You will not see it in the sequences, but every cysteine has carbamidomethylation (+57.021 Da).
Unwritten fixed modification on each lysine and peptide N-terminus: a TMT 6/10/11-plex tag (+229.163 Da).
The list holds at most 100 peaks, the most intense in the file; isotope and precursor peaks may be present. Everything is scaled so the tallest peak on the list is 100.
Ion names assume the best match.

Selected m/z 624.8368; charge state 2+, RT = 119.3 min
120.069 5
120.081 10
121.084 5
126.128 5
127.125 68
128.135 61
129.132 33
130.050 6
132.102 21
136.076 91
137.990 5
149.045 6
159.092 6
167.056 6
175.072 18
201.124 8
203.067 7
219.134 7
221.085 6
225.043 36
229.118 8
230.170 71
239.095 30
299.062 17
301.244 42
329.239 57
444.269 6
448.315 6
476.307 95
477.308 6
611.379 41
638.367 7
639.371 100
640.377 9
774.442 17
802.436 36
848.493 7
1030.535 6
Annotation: 639.371 (b3), 476.307 (b2), 136.076 (Imm-Y), 230.170 (tag ion), 127.125 (reporter ion), 128.135 (reporter ion), 329.239 (b1), 301.244 (a1), 611.379 (a3), 802.436 (b4), 129.132 (reporter ion), 132.102 (y1), 175.072 (int(DS-CO)), 774.442 (a4), 120.081 (Imm-F), 640.377 (b3 M+1), 201.124 (y2-H2O), 229.118 (int(ID)), 219.134 (y2), 203.067 (int(DS)), 448.315 (a2), 477.308 (b2 M+1), 126.128 (reporter ion)
Call: VFYYIDSL, 0.99
Mods: only the fixed ones
Explained intensity: 84%
Protein match: Regucalcin (rgn, Q6TLF6)
Location: 160-167
Measured neutral mass: 1247.659 Da

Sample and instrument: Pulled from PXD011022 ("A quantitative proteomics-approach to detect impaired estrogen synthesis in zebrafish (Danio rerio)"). Species: Danio rerio. Conditions of this sample: material: liver; time: 21 days exposure. Protein digestion was performed with trypsin. Spectra from Q Exactive.